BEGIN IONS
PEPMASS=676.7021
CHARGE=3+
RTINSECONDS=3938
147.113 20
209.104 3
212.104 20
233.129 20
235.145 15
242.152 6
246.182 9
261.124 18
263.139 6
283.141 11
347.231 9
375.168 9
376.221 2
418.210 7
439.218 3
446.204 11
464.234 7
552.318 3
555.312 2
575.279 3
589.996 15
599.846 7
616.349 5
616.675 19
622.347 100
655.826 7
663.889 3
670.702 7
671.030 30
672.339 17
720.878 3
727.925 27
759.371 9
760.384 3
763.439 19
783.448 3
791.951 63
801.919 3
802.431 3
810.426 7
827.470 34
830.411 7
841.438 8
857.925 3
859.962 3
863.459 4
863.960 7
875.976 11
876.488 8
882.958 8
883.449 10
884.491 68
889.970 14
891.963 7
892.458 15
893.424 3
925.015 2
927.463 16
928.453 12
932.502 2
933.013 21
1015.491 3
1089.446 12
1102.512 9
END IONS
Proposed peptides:
* YPNAGAGAKPREQVLETVK (prob. 0.99)
Formula: C89H146N26O28 | Calculated monoisotopic mass: 2027.0800 Da | Precursor mass error: +2.2 ppm | Explained intensity: 73% | Backbone bonds with an ion: 12 of 18 | From protein: Glutamyl aminopeptidase (Enpep, P16406) | Position in protein: 906-924 | Stretches of unproven order: G7-A8, R11-E16
Matched peaks:
mz,ion
147.113,y1
212.104,internal-PN
233.129,a2
246.182,y2
261.124,b2
283.141,internal-PNA
347.231,y3
375.168,b3
418.210,a4
446.204,b4
464.234,b10^2
589.996,y17^3
599.846,y10^2
622.347,y18^3
663.889,y11^2
670.702,prec-H2O^3
671.030,prec-NH3^3
727.925,y13^2
763.439,y14^2
791.951,y15^2
827.470,y16^2
830.411,b9
841.438,b16^2
875.976,y17-NH3^2
882.958,b17-H2O^2
883.449,b17-NH3^2
884.491,y17^2
891.963,b17^2
927.463,b10
933.013,y18^2

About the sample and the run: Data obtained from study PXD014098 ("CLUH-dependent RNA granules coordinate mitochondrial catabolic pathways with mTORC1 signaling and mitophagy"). The sample originates from Mus musculus. Sample conditions: material: primary hepatocytes; genotype: liver-specific Cluh knockout. Digestion: trypsin. Mass spectrometer: Q Exactive. Fragmentation method: HCD.